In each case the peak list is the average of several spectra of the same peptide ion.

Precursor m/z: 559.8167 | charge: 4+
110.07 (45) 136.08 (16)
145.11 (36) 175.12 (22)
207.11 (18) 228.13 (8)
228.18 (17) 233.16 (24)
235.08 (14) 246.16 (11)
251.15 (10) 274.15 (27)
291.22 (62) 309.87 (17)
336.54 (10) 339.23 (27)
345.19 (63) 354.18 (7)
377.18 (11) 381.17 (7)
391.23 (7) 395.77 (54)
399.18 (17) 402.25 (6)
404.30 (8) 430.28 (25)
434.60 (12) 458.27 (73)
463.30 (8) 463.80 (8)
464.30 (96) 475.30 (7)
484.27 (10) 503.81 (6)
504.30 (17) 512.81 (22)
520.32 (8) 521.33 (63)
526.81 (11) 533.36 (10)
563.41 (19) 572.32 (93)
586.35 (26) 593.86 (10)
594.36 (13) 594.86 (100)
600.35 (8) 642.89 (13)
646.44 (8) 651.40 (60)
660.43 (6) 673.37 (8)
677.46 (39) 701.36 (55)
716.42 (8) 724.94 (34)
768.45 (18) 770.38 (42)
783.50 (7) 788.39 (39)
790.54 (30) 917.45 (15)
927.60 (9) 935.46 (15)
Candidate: [iTRAQ4plex]-EALNESFLFNHLNK[iTRAQ4plex]K[iTRAQ4plex], 99%
Mods: an iTRAQ 4-plex tag on the N-terminus, an iTRAQ 4-plex tag on K14 and an iTRAQ 4-plex tag on K15
Chemical formula: C94[13C]9H162N25[15N]3O27
Monoisotopic mass: 2235.2377 Da
Stretches of unproven order: none
Peak assignments: 594.86 y7²⁺, 464.30 y5²⁺, 572.32 b4, 458.27 b3, 521.33 y6²⁺, 345.19 b2, 291.22 y1, 651.40 y8²⁺, 701.36 b5, 395.77 y4²⁺, 110.07 immonium H, 770.38 b6-H2O, 677.46 y3, 788.39 b6, 145.11 tag ion, 724.94 y9²⁺, 790.54 y4, 274.15 b1, 339.23 y3²⁺, 586.35 y7-NH3²⁺, 430.28 a3, 512.81 y6-NH3²⁺, 563.41 y2, 768.45 y10²⁺, 399.18 internal FNH, 309.87 y5³⁺, 917.45 b7-H2O, 935.46 b7, 642.89 y8-NH3²⁺, 434.60 y8³⁺, 246.16 a1, 251.15 internal HL, 927.60 y5, 228.13 internal LN, 673.37 a5, 716.42 y9-NH3²⁺, 660.43 y3-NH3

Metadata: The sample analysed here came from Plasmodium falciparum. Fragmentation technique: HCD.